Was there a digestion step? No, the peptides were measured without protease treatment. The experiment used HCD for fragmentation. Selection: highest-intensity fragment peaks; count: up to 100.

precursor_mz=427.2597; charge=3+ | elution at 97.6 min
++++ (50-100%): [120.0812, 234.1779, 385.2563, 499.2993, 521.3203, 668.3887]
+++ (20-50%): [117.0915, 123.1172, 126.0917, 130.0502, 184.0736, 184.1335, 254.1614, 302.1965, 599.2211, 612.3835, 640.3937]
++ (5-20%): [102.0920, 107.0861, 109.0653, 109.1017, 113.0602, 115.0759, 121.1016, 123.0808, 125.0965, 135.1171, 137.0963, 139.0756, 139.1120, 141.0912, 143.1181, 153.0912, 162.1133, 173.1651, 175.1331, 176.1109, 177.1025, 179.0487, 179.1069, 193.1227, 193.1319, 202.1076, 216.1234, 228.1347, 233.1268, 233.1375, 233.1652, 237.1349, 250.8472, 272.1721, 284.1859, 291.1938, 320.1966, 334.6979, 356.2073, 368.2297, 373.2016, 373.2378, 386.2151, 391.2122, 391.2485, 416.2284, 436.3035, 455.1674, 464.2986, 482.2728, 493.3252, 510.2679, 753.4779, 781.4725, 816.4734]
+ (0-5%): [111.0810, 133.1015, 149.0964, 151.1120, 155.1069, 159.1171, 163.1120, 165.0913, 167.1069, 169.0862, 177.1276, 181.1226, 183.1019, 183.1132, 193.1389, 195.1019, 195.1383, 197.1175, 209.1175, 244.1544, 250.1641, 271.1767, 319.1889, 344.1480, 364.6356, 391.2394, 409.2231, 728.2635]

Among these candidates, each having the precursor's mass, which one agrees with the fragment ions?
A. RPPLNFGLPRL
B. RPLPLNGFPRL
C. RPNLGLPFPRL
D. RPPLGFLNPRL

Which one? D, RPPLGFLNPRL. Tally of matched b and y ions: 6 for A, 5 for B, 3 for C and 13 for D.

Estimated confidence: very high
Fragment matches: 120.0812 [immonium F], 385.2563 [y3], 499.2993 [y4], 521.3203 [b5], 668.3887 [b6], 254.1614 [b2], 612.3835 [y5], 640.3937 [a6], 816.4734 [y7], 368.2297 [y3-NH3], 482.2728 [y4-NH3], 334.6979 [b6(2+)], 436.3035 [a4], 237.1349 [b2-NH3], 464.2986 [b4], 753.4779 [a7], 781.4725 [b7], 193.1319 [y3(2+)], 493.3252 [a5], 176.1109 [b3(2+)], 167.1069 [b3-H2O(2+)], 271.1767 [y2-NH3], 391.2394 [b7(2+)]